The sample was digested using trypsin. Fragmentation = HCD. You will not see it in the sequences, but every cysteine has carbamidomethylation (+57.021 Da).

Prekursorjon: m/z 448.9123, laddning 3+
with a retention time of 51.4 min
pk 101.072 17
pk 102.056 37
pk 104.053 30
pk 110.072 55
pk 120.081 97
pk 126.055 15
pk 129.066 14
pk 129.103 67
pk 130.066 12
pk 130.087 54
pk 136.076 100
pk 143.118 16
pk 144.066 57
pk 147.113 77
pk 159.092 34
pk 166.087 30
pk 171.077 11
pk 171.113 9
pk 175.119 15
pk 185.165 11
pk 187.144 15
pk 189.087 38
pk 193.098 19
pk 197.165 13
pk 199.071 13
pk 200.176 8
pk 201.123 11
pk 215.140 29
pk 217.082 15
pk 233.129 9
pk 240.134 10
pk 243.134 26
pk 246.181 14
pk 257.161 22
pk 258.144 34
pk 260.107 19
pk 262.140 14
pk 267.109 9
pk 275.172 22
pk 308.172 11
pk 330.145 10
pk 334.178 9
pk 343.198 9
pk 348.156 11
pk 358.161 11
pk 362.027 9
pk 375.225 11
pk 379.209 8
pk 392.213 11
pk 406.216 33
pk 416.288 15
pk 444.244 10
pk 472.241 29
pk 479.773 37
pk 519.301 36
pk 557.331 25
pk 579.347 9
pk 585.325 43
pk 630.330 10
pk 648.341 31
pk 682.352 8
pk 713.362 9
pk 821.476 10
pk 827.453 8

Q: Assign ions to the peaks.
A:
147.113  y1 +K
246.181  y2 +V
416.288  y4 +GL
579.347  y5 +Y
821.476  y7 +EL
479.773  y8++ +H
217.082  b2 +DT
129.103  y1-H2O
130.087  y1-NH3
199.071  b2-H2O
189.087  a2
308.172  internal-AVH
334.178  internal-LYG
102.056  imm. E
110.072  imm. H
136.076  imm. Y

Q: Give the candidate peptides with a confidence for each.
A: DTAVHELYGLVK (very high, 99%)